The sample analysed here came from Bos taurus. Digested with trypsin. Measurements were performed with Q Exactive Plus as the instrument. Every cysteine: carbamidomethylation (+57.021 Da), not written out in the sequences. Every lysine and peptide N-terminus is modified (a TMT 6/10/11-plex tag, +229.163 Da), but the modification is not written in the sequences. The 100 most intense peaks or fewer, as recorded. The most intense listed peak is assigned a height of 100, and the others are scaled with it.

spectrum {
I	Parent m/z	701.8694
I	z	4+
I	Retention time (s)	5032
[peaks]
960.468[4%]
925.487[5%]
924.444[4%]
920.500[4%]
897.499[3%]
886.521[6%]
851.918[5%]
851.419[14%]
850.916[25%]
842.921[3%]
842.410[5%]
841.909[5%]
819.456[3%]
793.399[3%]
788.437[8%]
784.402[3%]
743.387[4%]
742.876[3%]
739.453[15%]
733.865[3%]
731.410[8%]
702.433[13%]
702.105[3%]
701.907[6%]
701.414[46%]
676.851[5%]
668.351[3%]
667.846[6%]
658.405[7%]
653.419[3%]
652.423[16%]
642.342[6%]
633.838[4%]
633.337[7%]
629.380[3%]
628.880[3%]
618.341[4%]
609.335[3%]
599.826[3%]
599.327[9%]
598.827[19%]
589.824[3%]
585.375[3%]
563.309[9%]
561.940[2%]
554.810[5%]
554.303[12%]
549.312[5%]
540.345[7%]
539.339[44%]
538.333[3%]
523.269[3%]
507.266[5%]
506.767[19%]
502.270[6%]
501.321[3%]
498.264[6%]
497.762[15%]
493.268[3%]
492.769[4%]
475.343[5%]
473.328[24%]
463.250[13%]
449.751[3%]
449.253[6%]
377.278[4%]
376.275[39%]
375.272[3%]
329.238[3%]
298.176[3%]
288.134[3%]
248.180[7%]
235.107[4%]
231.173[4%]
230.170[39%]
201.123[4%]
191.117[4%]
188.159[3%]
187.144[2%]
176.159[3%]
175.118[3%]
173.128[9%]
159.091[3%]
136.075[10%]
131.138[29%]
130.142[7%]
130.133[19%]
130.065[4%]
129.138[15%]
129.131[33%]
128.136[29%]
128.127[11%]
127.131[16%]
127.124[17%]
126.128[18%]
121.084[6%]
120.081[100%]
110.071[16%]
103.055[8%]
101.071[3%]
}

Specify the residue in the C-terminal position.
It is lysine (K).

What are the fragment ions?
120.081,immonium F
539.339,y2+
230.170,intact tag
376.275,y1+
129.131,reporter ion
128.136,reporter ion
131.138,reporter ion
850.916,b15++
598.827,b10++
506.767,b8++
130.133,reporter ion
126.128,reporter ion
127.124,reporter ion
110.071,immonium H
652.423,y3+
127.131,reporter ion
497.762,b8-H2O++
739.453,y4+
129.138,reporter ion
851.419,b15++ isotope
463.250,b7++
554.303,b9-H2O++
128.127,reporter ion
136.075,immonium Y
599.327,b10++ isotope
563.309,b9++
173.128,internal SL-CO
788.437,b6+
731.410,b5+
633.337,b11-H2O++
130.142,reporter ion
540.345,y2+ isotope
498.264,b8-H2O++ isotope
886.521,y5+
121.084,immonium F isotope
642.342,b11++
676.851,b12-H2O++
507.266,b8++ isotope
842.410,b15-H2O++ isotope
841.909,b15-H2O++
925.487,b7+
851.918,b15++ 2nd isotope
554.810,b9-H2O++ isotope
231.173,intact tag isotope
633.838,b11-H2O++ isotope
377.278,y1+ isotope
201.123,internal SL
235.107,internal FS
924.444,b16++
329.238,b1+
599.826,b10++ 2nd isotope
733.865,b13-H2O++
742.876,b13++
784.402,b14-H2O++
589.824,b10-H2O++
793.399,b14++
897.499,a7+

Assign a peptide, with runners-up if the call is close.
VTSVDGHSLASSNTDFAFSLYK (0.99)

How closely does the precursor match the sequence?
Expected m/z 701.8681; deviation +1.8 ppm.

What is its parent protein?
Serpin A3-6 (SERPINA3-6, A2I7N2), residues 38 to 59.